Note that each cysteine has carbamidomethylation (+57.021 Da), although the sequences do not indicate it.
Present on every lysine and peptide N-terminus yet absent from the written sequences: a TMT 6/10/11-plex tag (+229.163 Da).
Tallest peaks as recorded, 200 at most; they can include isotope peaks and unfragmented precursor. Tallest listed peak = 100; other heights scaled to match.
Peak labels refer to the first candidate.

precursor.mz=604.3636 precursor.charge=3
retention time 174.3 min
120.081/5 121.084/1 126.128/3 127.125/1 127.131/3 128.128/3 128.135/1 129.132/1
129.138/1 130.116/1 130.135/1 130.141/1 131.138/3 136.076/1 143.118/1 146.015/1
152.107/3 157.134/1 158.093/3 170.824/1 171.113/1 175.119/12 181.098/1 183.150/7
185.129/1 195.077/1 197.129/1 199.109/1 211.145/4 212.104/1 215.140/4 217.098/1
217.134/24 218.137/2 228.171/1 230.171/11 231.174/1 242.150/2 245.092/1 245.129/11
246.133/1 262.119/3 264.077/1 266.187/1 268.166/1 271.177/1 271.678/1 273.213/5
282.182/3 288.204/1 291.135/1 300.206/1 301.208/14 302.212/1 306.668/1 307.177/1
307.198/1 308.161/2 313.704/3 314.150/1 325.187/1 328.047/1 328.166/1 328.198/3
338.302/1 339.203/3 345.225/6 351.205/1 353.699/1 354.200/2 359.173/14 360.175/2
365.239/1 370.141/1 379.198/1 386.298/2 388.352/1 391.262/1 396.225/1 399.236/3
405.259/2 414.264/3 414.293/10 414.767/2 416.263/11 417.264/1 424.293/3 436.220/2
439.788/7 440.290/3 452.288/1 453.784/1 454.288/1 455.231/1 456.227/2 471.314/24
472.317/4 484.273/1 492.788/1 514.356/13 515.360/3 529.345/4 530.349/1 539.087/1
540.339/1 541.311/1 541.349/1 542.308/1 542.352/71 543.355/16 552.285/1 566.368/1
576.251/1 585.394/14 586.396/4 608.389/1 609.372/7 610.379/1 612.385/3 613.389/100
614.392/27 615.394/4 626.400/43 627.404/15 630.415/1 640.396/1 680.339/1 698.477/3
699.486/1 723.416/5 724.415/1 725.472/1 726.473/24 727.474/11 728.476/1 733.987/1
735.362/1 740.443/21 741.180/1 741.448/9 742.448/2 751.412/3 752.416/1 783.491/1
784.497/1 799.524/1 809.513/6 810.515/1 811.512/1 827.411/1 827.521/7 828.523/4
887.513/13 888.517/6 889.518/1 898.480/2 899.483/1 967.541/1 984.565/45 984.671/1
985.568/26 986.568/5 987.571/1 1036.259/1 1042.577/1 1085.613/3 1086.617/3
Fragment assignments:
m/z 175.119: y1+ +R
m/z 288.204: y2+ +L
m/z 345.225: y3+ +G
m/z 416.263: y4+ +A
m/z 529.345: y5+ +L
m/z 626.400: y6+ +P
m/z 313.704: y6++
m/z 740.443: y7+ +N
m/z 887.513: y8+ +F
m/z 984.565: y9+ +P
m/z 492.788: y9++
m/z 1085.613: y10+ +T
m/z 301.208: b1+ +A
m/z 414.293: b2+ +L
m/z 471.314: b3+ +G
m/z 542.352: b4+ +A
m/z 613.389: b5+ +A
m/z 726.473: b6+ +L
m/z 827.521: b7+ +T
m/z 158.093: y1-NH3+
m/z 271.177: y2-NH3+
m/z 328.198: y3-NH3+
m/z 399.236: y4-NH3+
m/z 609.372: y6-NH3+
m/z 723.416: y7-NH3+
m/z 967.541: y9-NH3+
m/z 484.273: y9-NH3++
m/z 809.513: b7-H2O+
m/z 273.213: a1+
m/z 386.298: a2+
m/z 514.356: a4+
m/z 585.394: a5+
m/z 698.477: a6+
m/z 799.524: a7+
m/z 143.118: internal LG-CO
m/z 157.134: internal AL-CO
m/z 171.113: internal LG
m/z 181.098: internal TP-H2O
m/z 183.150: internal PL-CO
m/z 185.129: internal AL
m/z 197.129: internal LT-H2O
m/z 199.109: internal TP
m/z 211.145: internal PL
m/z 212.104: internal NP
m/z 215.140: internal LT
m/z 217.134: internal PF-CO
m/z 242.150: internal LGA
m/z 245.129: internal PF
m/z 262.119: internal FN
m/z 282.182: internal PLA
m/z 325.187: internal NPL
m/z 339.203: internal PLAG
m/z 359.173: internal PFN
m/z 396.225: internal NPLA
m/z 452.288: internal PLAGL
m/z 456.227: internal PFNP
m/z 120.081: imm(F)
m/z 230.171: tag ion
m/z 126.128: reporter ion
m/z 127.125: reporter ion
m/z 127.131: reporter ion
m/z 128.128: reporter ion
m/z 128.135: reporter ion
m/z 129.132: reporter ion
m/z 129.138: reporter ion
m/z 130.135: reporter ion
m/z 130.141: reporter ion
m/z 131.138: reporter ion
m/z 121.084: imm(F) isotope
m/z 218.137: internal PF-CO isotope
m/z 231.174: tag ion isotope
m/z 246.133: internal PF isotope
m/z 302.212: b1+ isotope
m/z 360.175: internal PFN isotope
m/z 417.264: y4+ isotope
m/z 472.317: b3+ isotope
m/z 515.360: a4+ isotope
m/z 530.349: y5+ isotope
m/z 543.355: b4+ isotope
m/z 586.396: a5+ isotope
m/z 610.379: y6-NH3+ isotope
m/z 614.392: b5+ isotope
m/z 615.394: b5+ 2nd isotope
m/z 627.404: y6+ isotope
m/z 699.486: a6+ isotope
m/z 724.415: y7-NH3+ isotope
m/z 727.474: b6+ isotope
m/z 728.476: b6+ 2nd isotope
m/z 741.448: y7+ isotope
m/z 742.448: y7+ 2nd isotope
m/z 810.515: b7-H2O+ isotope
m/z 811.512: b7-H2O+ 2nd isotope
m/z 828.523: b7+ isotope
m/z 888.517: y8+ isotope
m/z 889.518: y8+ 2nd isotope
m/z 985.568: y9+ isotope
m/z 986.568: y9+ 2nd isotope
m/z 987.571: y9+ 3rd isotope
m/z 1086.617: y10+ isotope
ID: ALGAALTPFNPLAGLR (confident, 99%)
Modifications: only the fixed ones
Formula: C81[13C]4H140N21[15N]O21
Mass error: +1.2 ppm
Share of listed intensity explained: 90%
Protein: 1-acylglycerol-3-phosphate O-acyltransferase ABHD5 (ABHD5, Q8WTS1)
Protein's organism: Homo sapiens
Neutral mass: 1810.069 Da
Residues the ladder does not order: none

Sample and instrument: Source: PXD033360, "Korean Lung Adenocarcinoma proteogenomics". organism=Homo sapiens. Enzyme used for proteolysis: trypsin. Spectra from Q Exactive, fragmentation method HCD.